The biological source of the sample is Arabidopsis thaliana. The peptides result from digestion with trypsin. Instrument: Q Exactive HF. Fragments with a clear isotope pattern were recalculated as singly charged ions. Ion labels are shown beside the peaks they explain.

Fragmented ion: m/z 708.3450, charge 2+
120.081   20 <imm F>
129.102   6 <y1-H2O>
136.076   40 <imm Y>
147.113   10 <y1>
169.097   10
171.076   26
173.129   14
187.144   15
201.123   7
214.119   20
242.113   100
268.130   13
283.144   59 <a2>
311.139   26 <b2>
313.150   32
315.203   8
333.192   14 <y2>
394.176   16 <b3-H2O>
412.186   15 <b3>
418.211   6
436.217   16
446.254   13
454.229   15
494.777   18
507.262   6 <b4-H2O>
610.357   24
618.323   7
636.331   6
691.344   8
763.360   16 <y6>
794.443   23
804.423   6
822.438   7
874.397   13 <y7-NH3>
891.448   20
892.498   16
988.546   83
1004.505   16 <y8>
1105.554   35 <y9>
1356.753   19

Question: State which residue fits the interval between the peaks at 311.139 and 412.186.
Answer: Subtraction gives 101.047, which matches the residue mass of threonine (T) (101.048).

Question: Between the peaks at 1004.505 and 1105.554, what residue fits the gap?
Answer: The observed gap, 101.049, agrees with the residue mass of threonine (T), 101.048.

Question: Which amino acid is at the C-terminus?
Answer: Lysine, symbol K.

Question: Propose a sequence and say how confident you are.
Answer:
1) YFTIQDTDVWK, secure

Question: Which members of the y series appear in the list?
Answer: y1, y2, y6, y8 and y9.

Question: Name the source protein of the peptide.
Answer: MATH domain-containing protein (At3g20370, A0A384KW99), residues 169 to 179.

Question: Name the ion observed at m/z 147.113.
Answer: m/z 147.113, ion y1, the last residue (K), charge 1+.

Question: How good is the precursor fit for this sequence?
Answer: Expected m/z 708.3457; deviation -1.0 ppm.